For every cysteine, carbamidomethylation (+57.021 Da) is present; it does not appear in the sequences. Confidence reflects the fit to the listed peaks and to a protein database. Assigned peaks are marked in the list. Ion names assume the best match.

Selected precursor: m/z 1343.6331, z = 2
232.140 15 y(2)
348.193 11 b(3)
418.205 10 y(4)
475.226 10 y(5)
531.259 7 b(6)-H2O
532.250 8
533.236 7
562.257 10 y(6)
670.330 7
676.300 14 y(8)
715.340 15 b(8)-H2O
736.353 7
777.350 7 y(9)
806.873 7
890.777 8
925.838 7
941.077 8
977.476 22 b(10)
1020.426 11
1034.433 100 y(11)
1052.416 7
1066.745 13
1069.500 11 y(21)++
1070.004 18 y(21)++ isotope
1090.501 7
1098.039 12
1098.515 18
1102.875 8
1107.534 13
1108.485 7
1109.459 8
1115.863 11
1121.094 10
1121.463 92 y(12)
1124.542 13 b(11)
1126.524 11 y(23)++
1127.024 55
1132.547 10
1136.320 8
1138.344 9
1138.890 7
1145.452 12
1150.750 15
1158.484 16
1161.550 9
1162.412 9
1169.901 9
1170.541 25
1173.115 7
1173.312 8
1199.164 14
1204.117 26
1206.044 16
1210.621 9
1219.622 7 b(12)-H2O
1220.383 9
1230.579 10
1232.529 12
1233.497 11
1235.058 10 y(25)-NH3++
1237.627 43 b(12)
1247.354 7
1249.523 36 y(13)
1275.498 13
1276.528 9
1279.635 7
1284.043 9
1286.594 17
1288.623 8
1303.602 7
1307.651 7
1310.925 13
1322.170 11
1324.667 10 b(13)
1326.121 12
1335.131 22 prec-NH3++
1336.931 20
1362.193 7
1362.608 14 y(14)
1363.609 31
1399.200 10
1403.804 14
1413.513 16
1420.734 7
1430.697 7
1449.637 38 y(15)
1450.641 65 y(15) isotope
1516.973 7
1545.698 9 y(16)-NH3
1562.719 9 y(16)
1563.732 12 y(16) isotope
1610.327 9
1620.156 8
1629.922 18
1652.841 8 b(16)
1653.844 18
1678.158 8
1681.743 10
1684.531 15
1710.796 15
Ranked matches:
1) SLFSGGPSPFFLSLQSPCTGGSGGEGR (firm)
Molecular formula: C117H176N32O39S | Calculated monoisotopic mass: 2685.2493 Da | Precursor error: +0.9 ppm | Share of listed intensity explained: 44% | Bonds covered: 16 of 26 | Species: Toxoplasma gondii | Observed mass: 2685.252 Da | Order not shown by the fragments: S1-F3, P7-F10, P17-C18, G24-E25, G26-R27

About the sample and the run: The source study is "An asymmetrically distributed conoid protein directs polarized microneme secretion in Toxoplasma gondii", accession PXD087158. The analysed material came from Toxoplasma gondii ME49. Experimental condition: extract: streptavidin enrichment of biotinylated proteins, in-gel tryptic digest. Digested with trypsin.